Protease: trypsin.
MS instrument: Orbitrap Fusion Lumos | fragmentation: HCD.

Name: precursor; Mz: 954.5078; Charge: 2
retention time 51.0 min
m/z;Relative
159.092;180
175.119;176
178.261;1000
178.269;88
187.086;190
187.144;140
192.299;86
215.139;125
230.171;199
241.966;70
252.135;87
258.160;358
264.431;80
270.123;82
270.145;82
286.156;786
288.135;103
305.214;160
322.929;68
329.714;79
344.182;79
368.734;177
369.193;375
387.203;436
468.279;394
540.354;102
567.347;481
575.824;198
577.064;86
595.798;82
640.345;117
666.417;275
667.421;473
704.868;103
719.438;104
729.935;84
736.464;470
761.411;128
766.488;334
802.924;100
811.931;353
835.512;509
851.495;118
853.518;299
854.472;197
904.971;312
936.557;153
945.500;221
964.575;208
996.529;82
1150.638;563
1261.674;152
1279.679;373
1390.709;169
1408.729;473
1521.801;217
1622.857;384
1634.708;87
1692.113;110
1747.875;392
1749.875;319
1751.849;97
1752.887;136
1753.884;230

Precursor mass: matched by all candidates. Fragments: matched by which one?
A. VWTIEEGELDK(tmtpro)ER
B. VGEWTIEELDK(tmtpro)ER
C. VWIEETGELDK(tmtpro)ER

Answer: A (VWTIEEGELDK(tmtpro)ER). How many b and y ions match? 18 for A, 8 for B and 11 for C.

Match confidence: very high, 99%
Annotation: y1 175.119 | y3 736.464 | y4 851.495 | y5 964.575 | y7 1150.638 | y7++ 575.824 | y8 1279.679 | y8++ 640.345 | y9 1408.729 | y9++ 704.868 | y10 1521.801 | y10++ 761.411 | y11 1622.857 | y11++ 811.931 | y12++ 904.971 | b2 286.156 | b3 387.203 | b11++ 802.924 | y3-NH3 719.438 | y8-H2O 1261.674 | y9-H2O 1390.709 | b3-H2O 369.193 | a2 258.160 | p-H2O++ 945.500 | internal-TI-CO 187.144 | internal-TI 215.139 | internal-WT-H2O 270.123 | internal-WT 288.135 | internal-TIE 344.182 | imm(W) 159.092 | tag ion 305.214